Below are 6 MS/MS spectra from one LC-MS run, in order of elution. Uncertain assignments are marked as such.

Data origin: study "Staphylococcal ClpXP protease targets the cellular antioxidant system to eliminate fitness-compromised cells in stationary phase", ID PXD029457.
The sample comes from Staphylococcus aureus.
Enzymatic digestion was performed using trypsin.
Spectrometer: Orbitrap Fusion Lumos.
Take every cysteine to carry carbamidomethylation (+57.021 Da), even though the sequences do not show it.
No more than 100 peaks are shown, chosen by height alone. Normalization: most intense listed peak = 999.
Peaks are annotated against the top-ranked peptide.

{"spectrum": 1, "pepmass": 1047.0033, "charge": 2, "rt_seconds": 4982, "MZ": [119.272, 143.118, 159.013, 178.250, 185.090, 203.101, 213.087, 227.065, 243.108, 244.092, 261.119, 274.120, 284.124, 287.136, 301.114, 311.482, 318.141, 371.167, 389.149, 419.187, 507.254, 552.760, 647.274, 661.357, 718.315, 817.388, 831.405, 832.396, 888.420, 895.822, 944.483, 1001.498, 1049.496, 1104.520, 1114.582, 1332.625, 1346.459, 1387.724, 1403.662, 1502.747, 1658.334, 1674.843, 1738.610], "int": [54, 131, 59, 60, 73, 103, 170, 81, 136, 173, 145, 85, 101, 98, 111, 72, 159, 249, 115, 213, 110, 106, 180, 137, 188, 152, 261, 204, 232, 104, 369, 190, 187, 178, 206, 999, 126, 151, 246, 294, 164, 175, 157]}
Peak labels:
mz,ion
261.119,y2 +QN
318.141,y3 +G
419.187,y4 +T
817.388,b8
888.420,b9 +A
1001.498,b10 +L
1114.582,b11 +L
1387.724,b13 +CL
1502.747,b14 +D
1674.843,b16 +AT
243.108,y2-18
244.092,y2-17
301.114,y3-17
143.118,a2
284.124,internal-PDA
287.136,internal-TGQ
389.149,internal-CLD
647.274,internal-PDAPHE
Interpretation: AVPDAPHEALLCLDATTGQN [very likely, 90%]
Chemical formula: C88H141N25O32S | Monoisotopic mass: 2091.9895 Da | Matched intensity: 39% | Backbone bonds with an ion: 9 of 19 | Order not fixed by the main ion series: A1-E8, C12-L13, A15-T16, Q19-N20

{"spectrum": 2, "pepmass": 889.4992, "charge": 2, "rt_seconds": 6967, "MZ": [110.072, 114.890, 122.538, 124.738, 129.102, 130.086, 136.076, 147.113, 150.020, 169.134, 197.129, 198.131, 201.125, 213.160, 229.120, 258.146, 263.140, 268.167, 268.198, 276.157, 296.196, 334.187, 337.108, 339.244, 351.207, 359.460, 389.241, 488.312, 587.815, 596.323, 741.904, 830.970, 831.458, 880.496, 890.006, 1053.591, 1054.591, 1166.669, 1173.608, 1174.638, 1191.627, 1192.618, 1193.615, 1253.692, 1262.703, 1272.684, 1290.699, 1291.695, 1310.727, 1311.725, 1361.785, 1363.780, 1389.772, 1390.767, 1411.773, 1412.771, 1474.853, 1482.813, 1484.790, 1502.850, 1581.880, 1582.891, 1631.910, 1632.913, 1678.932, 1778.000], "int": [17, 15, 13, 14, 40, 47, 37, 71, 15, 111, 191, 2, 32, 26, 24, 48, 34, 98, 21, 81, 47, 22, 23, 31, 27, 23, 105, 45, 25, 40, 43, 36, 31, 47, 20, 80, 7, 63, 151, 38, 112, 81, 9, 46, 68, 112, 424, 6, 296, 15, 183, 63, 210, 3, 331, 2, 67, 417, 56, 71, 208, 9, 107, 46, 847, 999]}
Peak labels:
mz,ion
147.113,y1 +K
276.157,y2 +E
389.241,y3 +L
488.312,y4 +V
1053.591,y9
1166.669,y10 +L
1253.692,y11 +S
1310.727,y12 +G
1411.773,y13 +T
1482.813,y14 +A
741.904,y14^2+
1581.880,y15 +V
1678.932,y16 +P
197.129,b2 +VP
296.196,b3 +V
1191.627,b12
1290.699,b13 +V
1389.772,b14 +V
1502.850,b15 +L
1631.910,b16 +E
129.102,y1-18
130.086,y1-17
258.146,y2-18
830.970,y16-18^2+
831.458,y16-17^2+
1173.608,b12-18
1272.684,b13-18
169.134,a2
1262.703,a13
1474.853,a15
880.496,parent-18^2+
1778.000,parent
201.125,internal-SL
213.160,internal-VL
268.167,internal-PVA
198.131,b2 13C
1054.591,y9 13C
1291.695,b13 13C
1311.725,y12 13C
1390.767,b14 13C
1412.771,y13 13C
1582.891,y15 13C
1632.913,b16 13C
Interpretation: VPVATGSLTELTVVLEK with a sodium ion in place of a proton (+21.982 Da); the site is not settled [very likely, 90%]

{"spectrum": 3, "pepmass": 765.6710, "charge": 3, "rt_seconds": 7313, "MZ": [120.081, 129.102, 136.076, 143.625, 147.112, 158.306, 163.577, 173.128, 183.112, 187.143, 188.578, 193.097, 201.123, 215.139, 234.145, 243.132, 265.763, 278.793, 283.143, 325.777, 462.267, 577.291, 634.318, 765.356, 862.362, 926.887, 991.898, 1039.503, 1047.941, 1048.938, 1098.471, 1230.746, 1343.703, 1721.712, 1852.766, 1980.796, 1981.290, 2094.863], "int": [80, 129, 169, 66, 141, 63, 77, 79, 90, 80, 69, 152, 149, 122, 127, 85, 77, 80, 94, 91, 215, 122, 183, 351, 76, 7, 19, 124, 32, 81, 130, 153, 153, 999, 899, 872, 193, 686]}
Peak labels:
mz,ion
462.267,y4
577.291,y5 +D
634.318,y6 +G
1721.712,y15
1852.766,y16 +M
926.887,y16^2+
2094.863,y18 +IE
1047.941,y18^2+
1098.471,y19^2+ +T
201.123,b2 +VT
183.112,b2-18
173.128,a2
187.143,internal-TI-28
215.139,internal-TI
243.132,internal-IE
136.076,Imm-Y
Interpretation: VTIEMPEEYMGDIMGDVTSR plus a sodium ion in place of a proton (+21.982 Da), site not determined [toss-up, 40%]; or other [toss-up, 60%]

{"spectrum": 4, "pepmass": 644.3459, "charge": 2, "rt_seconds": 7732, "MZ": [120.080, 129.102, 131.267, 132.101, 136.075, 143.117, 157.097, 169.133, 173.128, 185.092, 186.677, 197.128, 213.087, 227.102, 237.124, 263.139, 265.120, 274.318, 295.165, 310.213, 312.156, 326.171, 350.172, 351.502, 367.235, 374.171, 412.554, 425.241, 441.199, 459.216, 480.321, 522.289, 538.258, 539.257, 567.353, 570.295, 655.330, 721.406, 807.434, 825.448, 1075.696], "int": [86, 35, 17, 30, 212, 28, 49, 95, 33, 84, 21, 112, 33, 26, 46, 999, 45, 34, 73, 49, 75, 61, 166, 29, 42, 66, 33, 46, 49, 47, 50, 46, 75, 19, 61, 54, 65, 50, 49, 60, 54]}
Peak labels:
mz,ion
263.139,y2 +PF
350.172,y3 +S
459.216,b4
655.330,b6 +PV
825.448,b8 +IG
213.087,b2-18
326.171,b3-18
441.199,b4-18
538.258,b5-18
807.434,b8-18
157.097,internal-SP-28
169.133,internal-PV-28
185.092,internal-SP
197.128,internal-PV
310.213,internal-PVI
312.156,internal-DPV
367.235,internal-PVIG
425.241,internal-IDPV
480.321,internal-PVIGL
567.353,internal-PVIGLS
120.080,Imm-F
539.257,b5-18 13C
Interpretation: ETIDPVIGLSPF [very likely, 90%]
Chemical formula: C60H94N12O19 | Monoisotopic mass: 1286.6758 Da | Matched intensity: 72% | Backbone bonds with an ion: 5 of 11 | Protein match: Succinate--CoA ligase [ADP-forming] subunit beta (sucC, P66871) | Order not fixed by the main ion series: E1-D4, P5-V6, I7-G8, P11-F12

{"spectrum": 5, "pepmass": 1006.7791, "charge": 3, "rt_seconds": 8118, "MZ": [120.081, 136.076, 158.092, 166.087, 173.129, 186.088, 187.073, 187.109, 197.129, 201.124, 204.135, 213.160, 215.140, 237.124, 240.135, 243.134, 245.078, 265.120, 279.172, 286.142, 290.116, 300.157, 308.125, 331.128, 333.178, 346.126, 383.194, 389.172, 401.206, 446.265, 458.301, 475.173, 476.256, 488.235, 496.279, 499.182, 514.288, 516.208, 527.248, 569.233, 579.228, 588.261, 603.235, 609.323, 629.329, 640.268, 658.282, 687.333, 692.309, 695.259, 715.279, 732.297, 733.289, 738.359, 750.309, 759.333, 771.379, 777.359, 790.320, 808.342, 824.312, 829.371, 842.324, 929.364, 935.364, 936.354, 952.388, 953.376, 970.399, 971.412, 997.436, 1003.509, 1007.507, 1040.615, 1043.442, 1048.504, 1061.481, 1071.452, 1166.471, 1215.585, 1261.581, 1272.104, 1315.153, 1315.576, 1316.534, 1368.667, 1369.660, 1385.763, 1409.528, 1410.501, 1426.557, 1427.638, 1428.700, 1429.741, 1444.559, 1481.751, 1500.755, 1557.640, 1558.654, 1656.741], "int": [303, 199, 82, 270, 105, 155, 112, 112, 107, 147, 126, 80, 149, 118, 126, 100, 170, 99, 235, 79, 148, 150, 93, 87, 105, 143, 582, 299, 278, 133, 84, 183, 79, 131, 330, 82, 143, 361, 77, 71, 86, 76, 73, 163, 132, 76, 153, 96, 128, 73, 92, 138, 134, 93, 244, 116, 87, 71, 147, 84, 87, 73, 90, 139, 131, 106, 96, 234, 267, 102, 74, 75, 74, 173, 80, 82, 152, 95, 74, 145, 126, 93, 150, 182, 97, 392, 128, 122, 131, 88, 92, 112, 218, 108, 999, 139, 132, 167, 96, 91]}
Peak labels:
mz,ion
166.087,y1 +F
279.172,y2 +L
687.333,y6
186.088,b2 +NA
516.208,b5 +SNE
603.235,b6 +S
750.309,b7 +F
970.399,b9 +GY
1071.452,b10 +T
1444.559,b13 +EDE
1557.640,b14 +I
499.182,b5-17
732.297,b7-18
733.289,b7-17
952.388,b9-18
953.376,b9-17
1426.557,b13-18
158.092,a2
1043.442,a10
290.116,internal-GMT
308.125,internal-YGS
331.128,internal-SNE
346.126,internal-TED
389.172,internal-VSSD
401.206,internal-SDVV
475.173,internal-TEDE
120.081,Imm-F
136.076,Imm-Y
1558.654,b14 13C
Interpretation: NASNESFGYTEDEIVSSDVVGMTYGSLF [very likely, 90%]
Chemical formula: C131H192N30O50S | Monoisotopic mass: 3017.3124 Da | Matched intensity: 39% | Backbone bonds with an ion: 11 of 27 | Order not fixed by the main ion series: N1-A2, S3-E5, G8-Y9, E11-E13, V15-M22, T23-S26

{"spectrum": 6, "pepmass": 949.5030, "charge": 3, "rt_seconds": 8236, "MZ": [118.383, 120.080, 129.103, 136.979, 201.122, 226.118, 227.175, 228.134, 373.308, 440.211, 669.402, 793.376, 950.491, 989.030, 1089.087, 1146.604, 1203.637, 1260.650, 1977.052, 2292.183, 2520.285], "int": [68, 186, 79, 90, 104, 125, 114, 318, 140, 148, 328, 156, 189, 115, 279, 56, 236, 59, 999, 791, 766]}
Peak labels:
mz,ion
669.402,y6
1977.052,y17
989.030,y17^2+
1089.087,y19^2+ +SL
1146.604,y20^2+ +D
2520.285,y22 +DI
1260.650,y22^2+
228.134,b2 +LN
2292.183,b20
201.122,internal-SL
227.175,internal-II
Interpretation: LNVDIDSLPLQDLYSIIQDNPGLLR, carrying a sodium ion in place of a proton (+21.982 Da) at an undetermined site [toss-up, 40%]; or other [toss-up, 60%]